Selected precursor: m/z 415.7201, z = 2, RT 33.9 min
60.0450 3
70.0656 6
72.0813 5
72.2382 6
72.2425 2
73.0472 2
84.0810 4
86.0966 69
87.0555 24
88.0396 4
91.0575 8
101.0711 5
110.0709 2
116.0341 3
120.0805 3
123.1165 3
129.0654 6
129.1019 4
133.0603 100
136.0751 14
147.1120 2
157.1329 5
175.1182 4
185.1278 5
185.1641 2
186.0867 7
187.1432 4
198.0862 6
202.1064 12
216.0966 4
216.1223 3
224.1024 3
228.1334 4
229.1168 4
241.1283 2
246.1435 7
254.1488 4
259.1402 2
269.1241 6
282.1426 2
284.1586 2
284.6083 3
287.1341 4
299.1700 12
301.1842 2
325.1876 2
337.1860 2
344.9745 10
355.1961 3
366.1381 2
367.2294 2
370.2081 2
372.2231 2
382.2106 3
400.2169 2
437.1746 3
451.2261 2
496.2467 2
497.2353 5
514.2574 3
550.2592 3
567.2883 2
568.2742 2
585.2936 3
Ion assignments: 133.0603 y1 +N; 246.1435 y2 +L; 129.0654 b2 +AG; 216.0966 b3 +S; 287.1341 b4 +A; 400.2169 b5 +L; 514.2574 b6 +N; 585.2936 b7 +A; 116.0341 y1-17; 228.1334 y2-18; 229.1168 y2-17; 299.1700 y3-18; 198.0862 b3-18; 269.1241 b4-18; 382.2106 b5-18; 496.2467 b6-18; 497.2353 b6-17; 567.2883 b7-18; 568.2742 b7-17; 101.0711 a2; 259.1402 a4; 372.2231 a5; 157.1329 int. AL-28; 185.1278 int. AL; 186.0867 int. NA; 370.2081 int. ALNA; 60.0450 immonium S; 86.0966 immonium L/I; 87.0555 immonium N
Candidates, best first:
- AGSALNALN, near certain, 99%
PTMs: none | Chemical formula: C34H59N11O13 | Backbone bonds with an ion: 7 of 8 | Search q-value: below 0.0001 | Protein match: Aconitate hydratase A (acnA, A0A0K2G845) | Order taken from the database: A1-G2

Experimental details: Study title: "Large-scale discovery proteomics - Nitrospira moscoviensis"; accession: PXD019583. Sample species: Nitrospira moscoviensis. Proteolysis was carried out with trypsin. These spectra were measured on Q Exactive.